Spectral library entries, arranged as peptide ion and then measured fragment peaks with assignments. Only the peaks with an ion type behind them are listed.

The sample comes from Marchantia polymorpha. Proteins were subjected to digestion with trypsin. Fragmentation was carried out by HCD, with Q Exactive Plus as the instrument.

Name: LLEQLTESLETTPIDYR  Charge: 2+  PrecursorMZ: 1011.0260
- [101.071,115] <imm. Q>
- [102.055,87] <imm. E>
- [175.118,200] <y1>
- [199.179,327] <a2>
- [227.174,412] <b2>
- [240.096,249] <EQ-18 internal>
- [242.148,75] <QL internal>
- [243.133,130] <LE internal>
- [258.107,388] <EQ internal>
- [326.170,85] <PID internal>
- [338.179,999] <y2>
- [353.180,89] <LEQ-18 internal>
- [356.216,160] <b3>
- [371.190,283] <LEQ internal>
- [453.205,124] <y3>
- [484.273,366] <b4>
- [569.359,97] <a5>
- [597.356,177] <b5>
- [663.342,864] <y5>
- [698.404,80] <b6>
- [764.387,352] <y6>
- [827.443,77] <b7>
- [865.437,520] <y7>
- [976.471,80] <y8-18>
- [994.479,532] <y8>
- [1107.565,372] <y9>
- [1194.591,698] <y10>
- [1323.636,476] <y11>
- [1424.678,847] <y12>
- [1537.760,225] <y13>
Probability: 99%

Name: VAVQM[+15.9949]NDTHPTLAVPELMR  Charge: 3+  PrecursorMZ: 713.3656
- [101.071,122] <imm. Q>
- [110.072,169] <imm. H>
- [143.118,615] <a2>
- [171.113,999] <b2>
- [175.119,155] <y1>
- [199.108,65] <PT internal>
- [228.134,249] <VQ internal>
- [239.114,105] <TH internal>
- [270.181,158] <b3>
- [299.170,70] <AVQ internal>
- [323.172,219] <y5(2+)>
- [383.228,54] <PTLA internal>
- [419.243,82] <y3>
- [563.820,105] <y10(2+)>
- [623.344,53] <y11-18(2+)>
- [623.637,143] <y16(3+)>
- [632.348,60] <y11(2+)>
- [645.338,814] <y5>
- [682.872,102] <y12(2+)>
- [744.406,155] <y6>
- [797.408,210] <y14(2+)>
- [815.445,241] <y7>
- [838.923,179] <y15-64(2+)>
- [870.923,501] <y15(2+)>
- [902.953,124] <y16-64(2+)>
- [925.951,145] <y16-18(2+)>
- [926.440,485] <y16-17(2+)>
- [928.529,136] <y8>
- [934.953,328] <y16(2+)>
- [952.489,141] <y17-64(2+)>
- [984.485,288] <y17(2+)>
- [1020.005,120] <y18(2+)>
- [1029.575,71] <y9>
- [1126.629,843] <y10>
- [1263.694,50] <y11>
Probability: 99%